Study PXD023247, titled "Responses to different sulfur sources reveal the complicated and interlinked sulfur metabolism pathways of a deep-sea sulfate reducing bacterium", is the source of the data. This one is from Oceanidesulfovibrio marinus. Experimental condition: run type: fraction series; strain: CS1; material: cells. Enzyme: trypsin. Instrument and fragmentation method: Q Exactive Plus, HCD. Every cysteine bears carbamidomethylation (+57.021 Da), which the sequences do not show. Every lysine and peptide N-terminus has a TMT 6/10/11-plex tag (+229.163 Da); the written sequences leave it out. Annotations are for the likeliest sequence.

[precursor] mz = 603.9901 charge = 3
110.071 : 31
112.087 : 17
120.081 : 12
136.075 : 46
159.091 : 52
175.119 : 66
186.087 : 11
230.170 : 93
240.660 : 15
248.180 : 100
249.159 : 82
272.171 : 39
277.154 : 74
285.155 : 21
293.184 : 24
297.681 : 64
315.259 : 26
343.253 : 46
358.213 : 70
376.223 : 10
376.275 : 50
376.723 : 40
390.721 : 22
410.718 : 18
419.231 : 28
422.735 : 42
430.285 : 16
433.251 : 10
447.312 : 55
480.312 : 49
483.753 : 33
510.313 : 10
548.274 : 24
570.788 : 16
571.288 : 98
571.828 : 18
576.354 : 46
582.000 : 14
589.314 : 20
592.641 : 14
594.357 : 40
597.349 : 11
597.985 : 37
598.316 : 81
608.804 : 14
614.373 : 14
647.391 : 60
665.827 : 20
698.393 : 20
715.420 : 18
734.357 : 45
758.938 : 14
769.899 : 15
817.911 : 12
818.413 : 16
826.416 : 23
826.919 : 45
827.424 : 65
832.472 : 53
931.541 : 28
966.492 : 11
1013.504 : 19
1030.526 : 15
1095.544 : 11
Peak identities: immonium H at 110.071 | immonium R-NH3 at 112.087 | immonium W at 159.091 | y1+ at 175.119 | cleaved tag at 230.170 | b2++ at 240.660 | y2+ at 272.171 | b3++ at 297.681 | a1+ at 315.259 | b1+ at 343.253 | y6++ at 358.213 | b4++ at 390.721 | b5-NH3++ at 410.718 | b5++ at 419.231 | y7++ at 422.735 | b2+ at 480.312 | b6++ at 483.753 | y4-NH3+ at 510.313 | b7++ at 548.274 | b3+ at 594.357 | y5-NH3+ at 597.349 | prec-H2O+++ at 597.985 | prec-NH3+++ at 598.316 | y10++ at 608.804 | y5+ at 614.373 | y11++ at 665.827 | y6-NH3+ at 698.393 | y6+ at 715.420 | y12++ at 734.357 | b11++ at 769.899 | b6+ at 966.492 | y9-NH3+ at 1013.504 | y9+ at 1030.526 | b7+ at 1095.544
Proposed sequence: IHNWGEETSVRPR
Est. probability: 99%
Theoretical neutral mass: 1808.9485 Da; Error: +0.0 ppm; Bonds covered: 10 of 12; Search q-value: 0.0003; Protein: SufD family Fe-S cluster assembly protein (DQK91_11755, A0A6P1ZIQ2); Position in protein: 188-200; Cleavage: one end was not made by the enzyme; Stretches of unproven order: S9-R11